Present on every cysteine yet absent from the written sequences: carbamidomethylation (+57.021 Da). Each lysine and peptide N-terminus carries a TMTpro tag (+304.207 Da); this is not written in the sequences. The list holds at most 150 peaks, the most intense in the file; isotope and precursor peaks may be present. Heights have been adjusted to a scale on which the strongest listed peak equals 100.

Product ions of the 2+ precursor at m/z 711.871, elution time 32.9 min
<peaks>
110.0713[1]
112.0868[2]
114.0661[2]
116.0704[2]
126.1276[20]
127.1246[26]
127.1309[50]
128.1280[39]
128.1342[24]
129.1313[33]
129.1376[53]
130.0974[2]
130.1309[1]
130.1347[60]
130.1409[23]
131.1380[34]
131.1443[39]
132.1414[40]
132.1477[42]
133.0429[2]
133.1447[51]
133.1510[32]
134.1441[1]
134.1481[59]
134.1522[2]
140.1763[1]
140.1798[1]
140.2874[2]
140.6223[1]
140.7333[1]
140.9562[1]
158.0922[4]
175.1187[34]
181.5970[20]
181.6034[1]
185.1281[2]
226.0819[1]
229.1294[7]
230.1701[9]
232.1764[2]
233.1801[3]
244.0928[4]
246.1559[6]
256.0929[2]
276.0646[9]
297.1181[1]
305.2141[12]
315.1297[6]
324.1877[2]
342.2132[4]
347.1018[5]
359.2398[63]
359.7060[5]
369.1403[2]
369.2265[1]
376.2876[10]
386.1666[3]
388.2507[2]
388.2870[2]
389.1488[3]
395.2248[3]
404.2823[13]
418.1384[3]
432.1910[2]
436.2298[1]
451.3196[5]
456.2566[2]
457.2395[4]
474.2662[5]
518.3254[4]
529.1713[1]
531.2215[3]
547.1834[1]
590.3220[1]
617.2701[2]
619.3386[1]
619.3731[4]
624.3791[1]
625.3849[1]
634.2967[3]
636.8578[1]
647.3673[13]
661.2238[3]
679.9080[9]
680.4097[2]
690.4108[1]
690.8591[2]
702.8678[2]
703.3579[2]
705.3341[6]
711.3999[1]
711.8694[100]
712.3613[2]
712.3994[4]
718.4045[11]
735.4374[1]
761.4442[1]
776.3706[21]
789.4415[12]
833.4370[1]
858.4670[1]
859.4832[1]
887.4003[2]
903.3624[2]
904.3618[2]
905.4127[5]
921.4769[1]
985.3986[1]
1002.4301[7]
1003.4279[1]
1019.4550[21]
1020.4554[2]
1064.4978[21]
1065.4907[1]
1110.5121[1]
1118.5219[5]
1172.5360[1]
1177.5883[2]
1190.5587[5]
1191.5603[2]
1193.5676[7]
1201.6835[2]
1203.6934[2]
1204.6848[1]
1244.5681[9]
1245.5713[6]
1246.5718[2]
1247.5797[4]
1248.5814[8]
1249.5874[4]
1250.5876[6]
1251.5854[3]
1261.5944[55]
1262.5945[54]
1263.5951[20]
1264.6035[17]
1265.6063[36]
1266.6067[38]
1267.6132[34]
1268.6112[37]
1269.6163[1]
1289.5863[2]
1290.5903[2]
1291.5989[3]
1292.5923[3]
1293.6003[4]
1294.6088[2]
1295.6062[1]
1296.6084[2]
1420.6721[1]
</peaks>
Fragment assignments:
* 175.1187 = y1
* 246.1559 = y2
* 359.2398 = y3
* 474.2662 = y4
* 634.2967 = y5
* 705.3341 = y6
* 776.3706 = y7
* 905.4127 = y8
* 1019.4550 = y9
* 404.2823 = b1
* 518.3254 = b2
* 647.3673 = b3
* 718.4045 = b4
* 789.4415 = b5
* 1064.4978 = b7
* 1177.5883 = b8
* 158.0922 = y1-17
* 229.1294 = y2-17
* 342.2132 = y3-17
* 456.2566 = y4-18
* 457.2395 = y4-17
* 617.2701 = y5-17
* 887.4003 = y8-18
* 1002.4301 = y9-17
* 376.2876 = a1
* 619.3731 = a3
* 690.4108 = a4
* 761.4442 = a5
* 702.8678 = prec-18^2
* 703.3579 = prec-17^2
* 711.8694 = prec^2
* 185.1281 = internal-IA
* 226.0819 = internal-NE-18
* 244.0928 = internal-NE
* 276.0646 = internal-CD
* 297.1181 = internal-NEA-18
* 315.1297 = internal-NEA
* 347.1018 = internal-ACD
* 386.1666 = internal-NEAA
* 389.1488 = internal-CDI
* 418.1384 = internal-AACD
* 112.0868 = immonium R-17
* 133.0429 = immonium C(cam)
* 305.2141 = tag ion
* 126.1276 = reporter
* 127.1246 = reporter
* 127.1309 = reporter
* 128.1280 = reporter
* 128.1342 = reporter
* 129.1313 = reporter
* 129.1376 = reporter
* 130.1309 = reporter
* 130.1347 = reporter
* 130.1409 = reporter
* 131.1380 = reporter
* 131.1443 = reporter
* 132.1414 = reporter
* 132.1477 = reporter
* 133.1447 = reporter
* 133.1510 = reporter
* 134.1441 = reporter
* 134.1481 = reporter
* 134.1522 = reporter
* 1003.4279 = y9-17 13C
* 1020.4554 = y9 13C
Peptide call: VNEAACDIAR
Certainty: 99%
Mods: only the fixed ones | Elemental formula: C52[13C]7H100N16[15N]2O20S | Calculated mass: 1421.7258 Da | Residues whose order the peaks leave open: none

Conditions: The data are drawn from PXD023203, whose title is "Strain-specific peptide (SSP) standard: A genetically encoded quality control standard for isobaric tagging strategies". The biological source of the sample is Mus musculus. A TMTpro 16-plex reference sample built from liver proteomes of eight genetically divergent mouse strains serves as a standard to measure reporter-ion interference, using peptides carrying strain-specific missense variants. The same mixed standard was injected in triplicate with three acquisition methods (high-resolution MS2, SPS-MS3, real-time-search MS3), each with and without FAIMS ion mobility. The sample: material: liver; mixed channels: liver from 8 mouse strains (129S1/SvImJ, A/J, C57BL/6J, CAST/EiJ, NOD/ShiLtJ, NZO/HlLtJ, PWK/PhJ, WSB/EiJ). The proteins underwent trypsin digestion. Instrument: Orbitrap Eclipse (fragmentation by HCD).